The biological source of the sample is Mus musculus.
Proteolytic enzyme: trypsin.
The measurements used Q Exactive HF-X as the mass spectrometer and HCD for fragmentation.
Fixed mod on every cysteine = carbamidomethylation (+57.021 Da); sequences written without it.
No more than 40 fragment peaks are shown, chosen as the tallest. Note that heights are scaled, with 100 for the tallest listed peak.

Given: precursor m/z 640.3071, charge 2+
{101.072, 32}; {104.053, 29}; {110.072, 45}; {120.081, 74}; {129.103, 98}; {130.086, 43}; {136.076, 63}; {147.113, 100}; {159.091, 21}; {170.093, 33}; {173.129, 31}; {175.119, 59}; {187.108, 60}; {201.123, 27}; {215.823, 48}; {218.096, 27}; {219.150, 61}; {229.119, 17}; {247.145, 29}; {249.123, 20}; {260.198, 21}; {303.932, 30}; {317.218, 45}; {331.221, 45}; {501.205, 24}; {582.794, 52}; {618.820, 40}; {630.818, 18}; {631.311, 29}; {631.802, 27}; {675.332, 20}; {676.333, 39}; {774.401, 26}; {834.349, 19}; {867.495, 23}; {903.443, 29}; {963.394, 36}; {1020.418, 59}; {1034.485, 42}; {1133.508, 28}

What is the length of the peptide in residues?
10 residues long.

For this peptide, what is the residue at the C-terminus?
Lysine (K)

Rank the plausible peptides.
1. DRNDFWEGIK (very strong, 99%)

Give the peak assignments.
147.113	y(1)+
260.198	y(2)+
317.218	y(3)+
582.794	y(9)++
501.205	b(4)+
834.349	b(6)+
963.394	b(7)+
1020.418	b(8)+
1133.508	b(9)+
129.103	y(1)-H2O+
130.086	y(1)-NH3+
631.802	parent-NH3++
120.081	imm. F
159.091	imm. W